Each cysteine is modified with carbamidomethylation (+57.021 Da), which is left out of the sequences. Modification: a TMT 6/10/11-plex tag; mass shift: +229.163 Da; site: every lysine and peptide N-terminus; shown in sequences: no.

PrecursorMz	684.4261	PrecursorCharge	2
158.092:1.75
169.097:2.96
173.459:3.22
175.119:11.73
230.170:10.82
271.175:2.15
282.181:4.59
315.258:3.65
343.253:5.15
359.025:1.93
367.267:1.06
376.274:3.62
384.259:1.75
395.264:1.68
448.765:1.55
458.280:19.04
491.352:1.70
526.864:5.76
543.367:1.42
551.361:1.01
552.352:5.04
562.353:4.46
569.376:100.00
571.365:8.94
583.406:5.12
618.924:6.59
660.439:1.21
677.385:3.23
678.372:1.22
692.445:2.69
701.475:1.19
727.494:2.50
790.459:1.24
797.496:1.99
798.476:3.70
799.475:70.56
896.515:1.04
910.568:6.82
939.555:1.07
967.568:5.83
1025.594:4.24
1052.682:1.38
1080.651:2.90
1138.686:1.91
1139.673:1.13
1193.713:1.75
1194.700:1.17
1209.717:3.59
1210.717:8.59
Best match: LDILDPALLR [99%]
Chemical formula: C60[13C]4H111N14[15N]O17
Calculated monoisotopic mass: 1366.8387 Da
Backbone bonds with an ion: 8 of 9
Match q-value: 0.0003
Order not fixed by the main ion series: L4-D5
Ion assignments: y5 = 569.376, b5 = 799.475, b2 = 458.280, y1 = 175.119, whole tag = 230.170, b3 = 571.365, y8 = 910.568, b7 = 967.568, b1 = 343.253, y5-NH3 = 552.352, int PAL = 282.181, y9 = 1025.594, a1 = 315.258, int PA = 169.097, b8 = 1080.651, y2-NH3 = 271.175, y7 = 797.496, y3-NH3 = 384.259, y1-NH3 = 158.092, b9 = 1193.713, int PALL = 395.264, a3 = 543.367, b6 = 896.515

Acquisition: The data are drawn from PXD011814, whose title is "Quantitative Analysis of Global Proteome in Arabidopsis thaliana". The sample was sourced from Arabidopsis thaliana. Recorded for this sample: material: seedling. enzyme=trypsin. Data were collected with HCD fragmentation on Q Exactive.